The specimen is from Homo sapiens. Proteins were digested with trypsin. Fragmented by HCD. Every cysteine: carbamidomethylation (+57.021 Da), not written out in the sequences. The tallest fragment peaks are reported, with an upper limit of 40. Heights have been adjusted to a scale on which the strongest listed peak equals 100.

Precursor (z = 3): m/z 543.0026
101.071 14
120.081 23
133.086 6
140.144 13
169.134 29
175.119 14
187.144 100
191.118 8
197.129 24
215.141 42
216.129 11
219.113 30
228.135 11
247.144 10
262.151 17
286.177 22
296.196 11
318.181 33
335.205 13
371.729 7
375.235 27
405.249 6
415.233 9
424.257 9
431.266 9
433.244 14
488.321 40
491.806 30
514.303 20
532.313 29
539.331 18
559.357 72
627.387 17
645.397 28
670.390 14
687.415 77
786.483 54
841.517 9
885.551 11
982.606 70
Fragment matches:
101.071  immonium Q
120.081  immonium F
175.119  y1
187.144  a2
191.118  int AF-CO
197.129  b2-H2O
215.141  b2
219.113  int AF
228.135  int VQ
247.144  int FV
262.151  y2
286.177  b3
296.196  int PVV
318.181  int AFV
335.205  y6-H2O++
375.235  y3
405.249  a4
415.233  b4-H2O
424.257  int PVVQ
431.266  int LAFV
433.244  b4
488.321  y4
491.806  y9++
514.303  b5-H2O
532.313  b5
559.357  y5
627.387  b6-H2O
645.397  b6
670.390  y6-NH3
687.415  y6
786.483  y7
841.517  b8
885.551  y8
982.606  y9
Suggested sequence: TLAFVIPVVQALLSR (0.99)
Elemental formula: C77H131N19O19
Explained intensity: 92%
Bonds covered: 13 of 14
Neutral mass: 1625.986 Da
Residues whose order the peaks leave open: T1-L2